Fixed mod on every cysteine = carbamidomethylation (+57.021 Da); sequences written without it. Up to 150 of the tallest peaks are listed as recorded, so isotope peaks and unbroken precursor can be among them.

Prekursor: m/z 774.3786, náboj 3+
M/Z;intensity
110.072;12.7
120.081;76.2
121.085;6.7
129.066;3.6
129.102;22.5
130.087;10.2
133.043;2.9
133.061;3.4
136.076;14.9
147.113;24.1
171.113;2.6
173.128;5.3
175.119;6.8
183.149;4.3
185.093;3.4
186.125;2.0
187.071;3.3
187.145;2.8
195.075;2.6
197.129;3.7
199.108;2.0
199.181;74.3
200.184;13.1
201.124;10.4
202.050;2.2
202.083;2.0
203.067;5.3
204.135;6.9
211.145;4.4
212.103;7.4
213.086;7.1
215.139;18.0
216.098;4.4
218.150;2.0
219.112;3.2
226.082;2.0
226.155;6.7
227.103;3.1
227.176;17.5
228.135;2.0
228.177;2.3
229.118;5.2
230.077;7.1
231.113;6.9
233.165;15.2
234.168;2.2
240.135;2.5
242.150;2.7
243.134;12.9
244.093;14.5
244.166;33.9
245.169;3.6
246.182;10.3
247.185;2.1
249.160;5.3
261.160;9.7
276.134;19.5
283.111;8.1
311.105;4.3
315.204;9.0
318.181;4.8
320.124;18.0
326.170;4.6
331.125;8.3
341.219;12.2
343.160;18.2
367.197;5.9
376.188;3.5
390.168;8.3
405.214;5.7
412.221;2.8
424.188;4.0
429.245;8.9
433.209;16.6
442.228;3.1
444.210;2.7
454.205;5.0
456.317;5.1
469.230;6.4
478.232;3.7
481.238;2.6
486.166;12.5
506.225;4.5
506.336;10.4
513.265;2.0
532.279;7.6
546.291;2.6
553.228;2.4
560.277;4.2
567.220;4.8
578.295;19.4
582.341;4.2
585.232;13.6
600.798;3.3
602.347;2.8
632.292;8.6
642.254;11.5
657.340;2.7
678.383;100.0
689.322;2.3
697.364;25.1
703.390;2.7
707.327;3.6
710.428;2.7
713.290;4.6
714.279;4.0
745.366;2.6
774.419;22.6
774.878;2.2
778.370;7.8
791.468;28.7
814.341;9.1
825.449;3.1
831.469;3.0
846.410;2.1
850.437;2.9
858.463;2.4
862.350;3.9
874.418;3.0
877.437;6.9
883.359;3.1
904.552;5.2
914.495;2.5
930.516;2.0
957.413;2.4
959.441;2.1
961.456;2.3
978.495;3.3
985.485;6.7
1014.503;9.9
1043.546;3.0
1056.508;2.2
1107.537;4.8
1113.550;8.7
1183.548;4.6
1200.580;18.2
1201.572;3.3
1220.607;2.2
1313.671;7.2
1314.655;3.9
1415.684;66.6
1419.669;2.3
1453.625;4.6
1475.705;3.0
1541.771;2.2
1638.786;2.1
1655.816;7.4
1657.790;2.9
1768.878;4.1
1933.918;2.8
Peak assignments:
y1 +K	147.113
y2 +P	244.166
y6	697.364
y7 +K	825.449
y8 +C	985.485
y10 +GA	1113.550
y11 +S	1200.580
y11^2	600.798
y12 +L	1313.671
y12^2	657.340
y14 +DI	1541.771
y15 +N	1655.816
y16 +I	1768.878
b2 +LE	243.134
b3 +M[Oxidation]	390.168
b4 +Y	553.228
y1-H2O	129.102
y1-NH3	130.087
y2-H2O	226.155
y11-NH3	1183.548
y15-NH3	1638.786
b3-CH4SO	326.170
a2	215.139
Imm-C(cam)	133.043
Imm-Y	136.076
y2 13C	245.169
Interpretation: LEM[Oxidation]YINDILSGACKPNNQPK [firm, 99%]
Elemental formula: C99H161N27O33S2 | Monoisotopic mass: 2320.1192 Da | Explained intensity: 20% | Backbone bonds with an ion: 13 of 19 | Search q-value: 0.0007 | Observed mass: 2320.114 Da

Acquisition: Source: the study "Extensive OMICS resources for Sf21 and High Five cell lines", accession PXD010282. The study covers Spodoptera frugiperda and Trichoplusia ni. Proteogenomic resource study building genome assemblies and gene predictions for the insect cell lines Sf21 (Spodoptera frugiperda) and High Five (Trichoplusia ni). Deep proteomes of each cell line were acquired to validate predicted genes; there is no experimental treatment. Conditions of this sample: strain: Sf21; material: cells; extract: tryptic peptides, high pH reversed-phase prefractionated; method: MaxQuant Andromeda peak list, HCD FTMS. The protein sample was treated with trypsin for digestion. Multiply charged fragments may be listed at their singly charged m/z, since the data were charge-deconvoluted.